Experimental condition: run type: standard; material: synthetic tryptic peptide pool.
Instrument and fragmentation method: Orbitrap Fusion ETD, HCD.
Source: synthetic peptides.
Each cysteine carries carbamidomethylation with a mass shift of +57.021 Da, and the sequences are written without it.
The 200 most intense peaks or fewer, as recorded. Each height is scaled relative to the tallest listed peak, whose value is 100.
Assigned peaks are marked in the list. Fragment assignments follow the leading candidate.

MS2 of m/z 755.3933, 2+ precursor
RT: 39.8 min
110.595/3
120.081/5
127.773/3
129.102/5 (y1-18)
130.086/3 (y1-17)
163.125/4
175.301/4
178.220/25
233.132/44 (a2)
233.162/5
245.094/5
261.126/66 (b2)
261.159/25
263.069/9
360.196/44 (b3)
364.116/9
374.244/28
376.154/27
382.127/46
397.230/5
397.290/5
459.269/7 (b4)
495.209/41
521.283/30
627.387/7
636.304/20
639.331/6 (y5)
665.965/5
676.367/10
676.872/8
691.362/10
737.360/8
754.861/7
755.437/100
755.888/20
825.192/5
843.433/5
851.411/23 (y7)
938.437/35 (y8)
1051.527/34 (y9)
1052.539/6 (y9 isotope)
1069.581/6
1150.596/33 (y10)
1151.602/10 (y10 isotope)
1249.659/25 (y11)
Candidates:
1) M[Oxidation]IVVLSPDYVTEK [90%]
Mods: oxidation on M1
Formula: C68H112N14O22S
Calculated monoisotopic mass: 1508.7796 Da
Intensity explained: 41%
Bond coverage: 6 of 12
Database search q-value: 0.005
Observed mass: 1508.772 Da
Order not shown by the fragments: M1-I2, P7-D8, Y9-K13